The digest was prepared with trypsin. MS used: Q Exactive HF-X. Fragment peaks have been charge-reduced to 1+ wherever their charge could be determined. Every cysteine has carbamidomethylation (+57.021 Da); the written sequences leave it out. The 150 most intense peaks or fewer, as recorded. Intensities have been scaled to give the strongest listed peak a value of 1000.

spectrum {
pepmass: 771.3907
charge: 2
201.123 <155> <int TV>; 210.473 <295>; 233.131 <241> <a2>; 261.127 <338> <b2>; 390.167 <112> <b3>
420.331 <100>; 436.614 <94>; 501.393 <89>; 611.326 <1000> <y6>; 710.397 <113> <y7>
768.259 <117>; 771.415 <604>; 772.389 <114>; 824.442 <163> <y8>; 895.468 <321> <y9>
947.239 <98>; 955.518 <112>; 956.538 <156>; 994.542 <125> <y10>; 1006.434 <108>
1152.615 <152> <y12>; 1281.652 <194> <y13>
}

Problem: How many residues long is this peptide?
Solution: 15 residues long.

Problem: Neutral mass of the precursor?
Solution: 1540.767 Da; that is (m/z − 1.00728) times 2.

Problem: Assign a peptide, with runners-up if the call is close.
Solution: M[Oxidation]LEGTVANVPPQGGR
Match confidence: high

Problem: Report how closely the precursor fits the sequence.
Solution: 0.0 ppm, based on a calculated m/z of 771.3907.

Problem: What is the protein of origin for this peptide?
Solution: ATP-dependent Clp protease ATP-binding subunit ClpX (clpX, B1XN45, Picosynechococcus sp.), residues 233 to 247; it is shared, with other genes numbering 2.

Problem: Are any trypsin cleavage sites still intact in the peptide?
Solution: No, none.

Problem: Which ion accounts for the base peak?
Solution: The ion observed at m/z 611.326 is y6. It represents the last 6 residues (PPQGGR), charge 1+.